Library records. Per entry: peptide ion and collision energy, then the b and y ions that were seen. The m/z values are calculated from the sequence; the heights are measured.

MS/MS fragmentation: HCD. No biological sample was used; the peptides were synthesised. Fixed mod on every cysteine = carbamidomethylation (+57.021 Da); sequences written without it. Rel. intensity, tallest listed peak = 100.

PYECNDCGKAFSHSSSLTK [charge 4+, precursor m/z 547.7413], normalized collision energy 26
147.113	45	y1
261.123	24	b2
390.166	13	b3
470.566	42	y13+++
522.875	21	b13+++
532.772	30	y10++
551.886	14	b14+++
600.266	27	y16+++
609.907	17	b16+++
622.341	37	y6
643.281	85	y17+++
697.635	100	y18+++
705.346	14	y13++
759.400	12	y7
779.266	23	b6
819.881	15	y15++
899.896	12	y16++

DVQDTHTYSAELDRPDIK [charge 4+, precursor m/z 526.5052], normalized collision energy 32
147.113	34	y1
215.103	19	b2
260.197	100	y2
314.692	5	y5++
343.161	2	b3
428.748	6	y7++
472.277	3	y4
493.269	2	y8++
515.595	6	y13+++
528.788	3	y9++
549.278	7	y14+++
572.304	9	y10++
587.620	7	y15+++
628.378	2	y5
630.306	9	y16+++
653.836	7	y11++
704.359	13	y12++
743.405	5	y6
772.889	5	y13++
816.368	10	b14++
823.413	5	y14++
856.489	7	y7
864.895	2	b15++
985.531	4	y8
1056.568	2	y9
1143.600	4	y10

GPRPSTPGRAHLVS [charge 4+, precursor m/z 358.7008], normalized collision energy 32
106.050	28	y1
155.081	6	b2
156.095	8	b3++
205.118	11	y2
228.138	4	y6+++
247.145	3	y7+++
248.137	3	b5++
298.661	4	b6++
311.183	41	b3
372.200	4	b11+++
408.235	4	b4
418.741	7	y8++
453.749	27	b9++
455.261	4	y4
489.267	19	b10++
495.267	31	b5
526.298	5	y5
557.797	100	b11++
596.315	16	b6
614.339	2	b12++
739.421	2	y7
750.389	2	b8
836.474	3	y8
977.528	3	b10

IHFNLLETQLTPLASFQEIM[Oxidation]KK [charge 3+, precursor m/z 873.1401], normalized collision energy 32
147.113	9	y1
251.150	70	b2
275.208	4	y2
369.719	6	b6++
398.219	30	b3
422.243	9	y3
434.240	7	b7++
484.764	9	b8++
512.262	18	b4
535.327	9	y4
548.793	11	b9++
549.287	18	y9++
605.335	7	b10++
605.829	9	y10++
625.346	41	b5
654.355	51	y11++
655.859	18	b11++
664.370	11	y5
704.879	15	y12++
738.430	34	b6
792.428	14	y6
867.472	54	b7
875.974	4	y15++
939.497	12	y7
940.495	7	y16++
968.520	15	b8
997.037	6	y17++
1026.529	30	y8
1053.579	6	y18++
1096.579	44	b9
1097.566	49	y9
1098.589	29	b19++
1110.601	4	y19++
1184.135	10	y20++
1209.663	17	b10
1210.650	15	y10
1307.703	100	y11
1310.710	21	b11
1408.750	21	y12

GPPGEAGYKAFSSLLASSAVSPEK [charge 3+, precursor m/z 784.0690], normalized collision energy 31
147.113	10	y1
155.081	73	b2
187.108	1	y3++
252.134	12	b3
276.155	6	y2
309.156	9	b4
359.193	1	y7++
373.208	80	y3
429.211	1	b9++
438.198	21	b5
460.240	71	y4
464.730	2	b10++
494.769	2	y10++
509.235	16	b6
538.264	3	b11++
559.309	22	y5
566.257	5	b7
581.780	3	b12++
625.296	6	b13++
630.346	23	y6
681.838	10	b14++
717.378	35	y7
729.320	10	b8
738.380	6	b15++
773.899	4	b16++
804.410	80	y8
811.443	5	y16++
817.415	3	b17++
857.415	12	b9
875.447	100	y9
892.975	2	y17++
928.452	8	b10
957.004	8	y19++
988.531	47	y10
1021.526	3	y20++
1050.036	12	y21++
1075.521	6	b11
1098.563	77	y22++
1101.615	8	y11
1162.553	5	b12
1188.647	7	y12
1249.585	6	b13
1275.679	8	y13
1362.669	7	b14
1422.747	7	y14
1493.785	7	y15
1621.880	2	y16

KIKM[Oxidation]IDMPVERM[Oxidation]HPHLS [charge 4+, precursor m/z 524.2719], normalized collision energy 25
106.050	25	y1
110.071	3	imm. H
219.134	14	y2
242.186	3	b2
373.217	29	b6++
406.873	17	y10+++
438.738	27	b7++
450.553	12	y11+++
453.246	11	y4
453.249	11	b11+++
487.264	9	b8++
547.947	19	b13+++
561.280	13	y9++
609.806	100	y10++
618.300	14	y15+++
625.984	32	b15+++
655.995	32	y16+++
675.326	41	y11++
732.840	26	y12++

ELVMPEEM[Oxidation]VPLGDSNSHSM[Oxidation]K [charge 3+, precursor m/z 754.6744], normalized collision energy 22
147.113	1	y1
243.134	17	b2
294.148	1	y2
342.202	24	b3
360.161	1	y6++
381.180	1	y3
403.677	1	y7++
473.243	6	b4
489.701	1	y9++
518.239	1	y4
570.296	1	b5
594.769	6	y11++
605.271	1	y5
644.304	1	y12++
699.338	1	b6
717.821	1	y13++
719.314	1	y6
782.343	2	y14++
806.346	1	y7
828.381	1	b7
846.864	2	y15++
895.390	100	y16++
921.373	1	y8
960.910	25	y17++
975.416	1	b8
978.395	2	y9
1010.445	10	y18++
1074.485	1	b9
1091.479	1	y10
1188.531	6	y11
1287.600	1	y12

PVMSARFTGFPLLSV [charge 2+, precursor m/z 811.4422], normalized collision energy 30
118.086	4	y1
197.128	27	b2
205.118	30	y2
318.202	12	y3
328.169	5	b3
415.201	2	b4
445.731	2	b8++
474.242	6	b9++
528.339	29	y5
547.776	43	b10++
596.303	83	b11++
642.339	5	b6
652.845	32	b12++
675.408	2	y6
709.387	5	b13++
752.903	3	b14++
789.408	3	b7
890.455	8	b8
947.477	12	b9
1094.545	100	b10
1136.646	1	y10
1294.715	5	y12
1304.682	36	b12
1417.766	8	b13
1425.756	10	y13
1524.824	1	y14

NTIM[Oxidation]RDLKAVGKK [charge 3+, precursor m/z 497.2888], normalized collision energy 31
147.113	62	y1
216.098	25	b2
275.208	5	y2
315.719	16	y6++
329.182	4	b3
332.229	15	y3
372.261	100	y7++
374.176	3	b6++
431.298	18	y4
476.217	3	b4
494.766	4	b8++
502.335	75	y5
507.825	3	y9++
530.284	10	b9++
579.819	11	b10++
581.342	23	y10++
608.329	4	b11++
630.430	14	y6
637.884	58	y11++
672.377	42	b12++
688.408	18	y12++
743.514	3	y7
747.345	61	b6
860.429	13	b7
988.524	2	b8
1158.630	2	b10

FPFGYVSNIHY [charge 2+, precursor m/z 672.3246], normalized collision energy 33
182.081	3	y1
245.128	72	b2
319.140	100	y2
392.197	10	b3
432.224	10	y3
448.219	2	y7++
449.218	13	b4
546.267	9	y4
550.264	2	y9++
581.788	5	b10++
598.790	63	y10++
612.282	8	b5
633.299	43	y5
711.350	7	b6
732.367	35	y6
798.382	2	b7
895.431	23	y7
912.425	13	b8
952.452	81	y8
1025.509	16	b9
1099.521	65	y9
1196.573	9	y10

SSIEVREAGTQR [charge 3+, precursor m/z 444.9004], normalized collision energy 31
175.071	13	b2
175.119	7	y1
202.616	1	y3++
288.155	1	b3
303.178	1	y2
401.209	1	b7++
404.225	1	y3
409.217	5	y7++
417.198	1	b4
458.752	54	y8++
461.247	6	y4
515.762	1	b10++
516.266	1	b5
523.273	100	y9++
532.284	4	y5
579.815	90	y10++
623.331	30	y11++
661.326	4	y6
672.367	1	b6
801.410	1	b7
872.447	1	b8
1030.516	1	b10

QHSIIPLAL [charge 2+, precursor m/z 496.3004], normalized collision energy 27
132.102	41	y1
203.139	70	y2
266.125	6	b2
290.166	3	b5++
316.223	2	y3
338.692	91	b6++
353.157	4	b3
395.235	15	b7++
413.276	39	y4
430.753	16	b8++
466.241	16	b4
526.360	1	y5
579.325	100	b5
676.378	12	b6
789.462	69	b7
860.499	35	b8

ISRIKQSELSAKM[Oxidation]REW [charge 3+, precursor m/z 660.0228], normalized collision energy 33
201.123	14	b2
205.097	14	y1
357.224	47	b3
363.735	47	b6++
383.189	21	y5++
407.251	33	b7++
418.708	22	y6++
462.224	54	y7++
470.309	29	b4
471.772	76	b8++
490.241	26	y3
518.766	52	y8++
528.314	70	b9++
571.830	27	b10++
598.404	47	b5
607.349	19	b11++
626.803	7	y10++
637.276	62	y4
671.396	25	b12++
726.462	36	b6
754.880	5	y12++
765.371	50	y5
811.422	13	y13++
813.494	15	b7
836.408	51	y6
923.440	93	y7
932.989	6	y15++
942.537	100	b8
1036.524	30	y8
1055.621	22	b9
1142.653	7	b10
1165.567	5	y9
1213.690	11	b11
1252.599	8	y10

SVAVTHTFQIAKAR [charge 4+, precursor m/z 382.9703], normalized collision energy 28
175.119	100	y1
187.108	86	b2
223.148	7	y4++
246.156	5	y2
279.690	2	y5++
357.873	13	y9+++
374.251	17	y3
391.556	21	y10+++
417.253	3	y7++
424.579	10	y11+++
445.288	35	y4
448.258	27	y12+++
481.281	2	y13+++
486.251	3	b9++
536.307	17	y9++
586.830	29	y10++
636.365	5	y11++
671.883	3	y12++
686.431	5	y6
833.499	8	y7
934.547	10	y8